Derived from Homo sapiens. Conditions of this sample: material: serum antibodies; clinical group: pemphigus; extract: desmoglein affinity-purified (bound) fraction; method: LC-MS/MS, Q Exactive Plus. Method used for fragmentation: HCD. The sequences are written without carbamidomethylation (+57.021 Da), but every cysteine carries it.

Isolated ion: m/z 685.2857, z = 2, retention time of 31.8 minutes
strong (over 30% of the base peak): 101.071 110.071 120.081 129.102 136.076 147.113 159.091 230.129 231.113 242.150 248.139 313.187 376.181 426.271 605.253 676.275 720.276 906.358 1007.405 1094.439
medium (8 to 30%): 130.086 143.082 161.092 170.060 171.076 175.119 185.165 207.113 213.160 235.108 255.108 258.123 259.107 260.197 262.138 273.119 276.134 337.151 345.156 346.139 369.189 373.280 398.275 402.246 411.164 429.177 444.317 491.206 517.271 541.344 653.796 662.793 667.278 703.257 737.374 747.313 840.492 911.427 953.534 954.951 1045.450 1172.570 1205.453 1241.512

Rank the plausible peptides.
QFSTWDNDNDK
ID confidence: near certain
Lower-ranked matches: none in contention

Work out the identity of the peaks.
147.113 [y1]; 262.138 [y2]; 376.181 [y3]; 491.206 [y4]; 605.253 [y5]; 720.276 [y6]; 906.358 [y7]; 1007.405 [y8]; 1094.439 [y9]; 1241.512 [y10]; 276.134 [b2]; 129.102 [y1-H2O]; 130.086 [y1-NH3]; 703.257 [y6-NH3]; 258.123 [b2-H2O]; 259.107 [b2-NH3]; 345.156 [b3-H2O]; 346.139 [b3-NH3]; 747.313 [b6-H2O]; 1205.453 [b10-H2O]; 101.071 [a1]; 248.139 [a2]; 676.275 [p-H2O²⁺]; 207.113 [int. FS-CO]; 235.108 [int. FS]; 120.081 [immonium F]; 159.091 [immonium W]

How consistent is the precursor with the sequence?
Theoretical m/z = 685.2864, thus error = -1.0 ppm.

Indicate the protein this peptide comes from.
Fibrinogen gamma chain (FGG, P02679), residues 337 to 347.

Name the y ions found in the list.
y1, y2, y3, y4, y5, y6, y7, y8, y9 and y10.